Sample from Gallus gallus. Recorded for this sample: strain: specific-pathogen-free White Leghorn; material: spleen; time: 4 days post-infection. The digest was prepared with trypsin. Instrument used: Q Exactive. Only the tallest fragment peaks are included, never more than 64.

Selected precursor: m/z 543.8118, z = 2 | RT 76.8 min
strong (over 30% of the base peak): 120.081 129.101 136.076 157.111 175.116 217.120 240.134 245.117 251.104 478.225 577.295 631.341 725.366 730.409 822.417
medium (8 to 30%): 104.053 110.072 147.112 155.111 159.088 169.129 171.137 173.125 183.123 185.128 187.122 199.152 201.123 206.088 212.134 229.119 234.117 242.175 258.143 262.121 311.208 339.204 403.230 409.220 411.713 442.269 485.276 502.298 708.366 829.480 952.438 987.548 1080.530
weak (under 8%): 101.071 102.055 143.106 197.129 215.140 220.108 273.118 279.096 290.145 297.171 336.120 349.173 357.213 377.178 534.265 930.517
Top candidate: VGTVVEVLDR [near certain]
Calculated monoisotopic mass: 1085.6081 Da
Explained intensity: 28%
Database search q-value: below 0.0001
Protein: Beta-galactosidase (GLB1, A0A8V0Z0Z6)
Residues: 375-384
Organism: Gallus gallus
Neutral mass: 1085.609 Da
Stretches of unproven order: D9-R10
Ions assigned:
  290.145 y2
  403.230 y3
  502.298 y4
  631.341 y5
  730.409 y6
  829.480 y7
  930.517 y8
  987.548 y9
  258.143 b3
  357.213 b4
  273.118 y2-NH3
  485.276 y4-NH3
  240.134 b3-H2O
  339.204 b4-H2O
  129.101 a2
  102.055 immonium E
Apparently also in the isolation window: DYGVLKEDEGIAYR/3 at m/z 543.27, with b2 279.096, b3 336.120, y3 409.220, y6 708.366, y8 952.438, y9 1080.530